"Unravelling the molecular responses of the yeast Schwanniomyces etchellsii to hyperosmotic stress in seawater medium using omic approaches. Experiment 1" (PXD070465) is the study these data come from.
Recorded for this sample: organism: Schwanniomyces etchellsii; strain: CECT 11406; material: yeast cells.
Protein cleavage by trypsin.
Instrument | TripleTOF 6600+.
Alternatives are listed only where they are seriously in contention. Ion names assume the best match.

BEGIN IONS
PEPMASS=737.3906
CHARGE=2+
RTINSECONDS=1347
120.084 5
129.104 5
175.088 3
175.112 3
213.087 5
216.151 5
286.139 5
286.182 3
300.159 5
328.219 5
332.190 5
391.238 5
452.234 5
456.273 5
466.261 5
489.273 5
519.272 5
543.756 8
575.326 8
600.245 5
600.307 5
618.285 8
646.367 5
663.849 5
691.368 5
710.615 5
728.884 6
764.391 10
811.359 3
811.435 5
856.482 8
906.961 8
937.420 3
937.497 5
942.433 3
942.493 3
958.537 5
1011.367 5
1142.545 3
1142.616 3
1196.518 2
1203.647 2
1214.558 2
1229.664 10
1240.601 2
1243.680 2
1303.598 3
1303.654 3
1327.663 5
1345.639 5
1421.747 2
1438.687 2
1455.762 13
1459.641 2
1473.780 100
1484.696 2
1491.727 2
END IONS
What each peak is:
- 391.238: y3+
- 575.326: y5+
- 646.367: y6+
- 856.482: y8+
- 1142.616: y11+
- 1229.664: y12+
- 663.849: y13++
- 618.285: b6+
- 1327.663: b13+
- 728.884: precursor-NH3++
Sequence: FPSGQTPLAPSPFK
Confidence: 99%
Theoretical neutral mass: 1472.7664 Da; Backbone bonds with an ion: 8 of 13; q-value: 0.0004; Residues whose order the peaks leave open: G4-T6, P7-L8, P10-S11, P12-F13